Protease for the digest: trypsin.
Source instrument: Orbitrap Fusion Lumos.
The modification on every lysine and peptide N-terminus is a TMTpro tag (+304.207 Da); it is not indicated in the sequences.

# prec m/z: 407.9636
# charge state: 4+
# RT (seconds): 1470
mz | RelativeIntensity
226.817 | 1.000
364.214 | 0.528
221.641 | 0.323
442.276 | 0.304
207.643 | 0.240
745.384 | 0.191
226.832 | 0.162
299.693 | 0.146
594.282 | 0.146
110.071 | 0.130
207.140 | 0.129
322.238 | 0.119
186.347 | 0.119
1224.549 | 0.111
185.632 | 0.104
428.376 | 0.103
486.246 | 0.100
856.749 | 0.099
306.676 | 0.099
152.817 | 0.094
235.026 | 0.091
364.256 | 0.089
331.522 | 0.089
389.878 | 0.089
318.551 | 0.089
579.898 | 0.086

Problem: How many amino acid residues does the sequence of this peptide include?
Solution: The peptide has 11 residues.

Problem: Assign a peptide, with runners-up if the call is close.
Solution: HSEEDERPIGR
Assignment confidence: confident, 99%

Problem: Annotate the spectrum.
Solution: 110.071 imm. H, 221.641 b1²⁺, 299.693 y5²⁺, 364.214 y6²⁺, 442.276 b1, 486.246 y8²⁺, 594.282 b7²⁺

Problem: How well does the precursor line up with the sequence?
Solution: Calculated m/z: 407.9632; error: +0.9 ppm.

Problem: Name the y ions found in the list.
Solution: y5, y6 and y8.

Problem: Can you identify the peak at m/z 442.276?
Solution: The annotation at m/z 442.276 is b1, which stands for the first residue (H), charge 1+.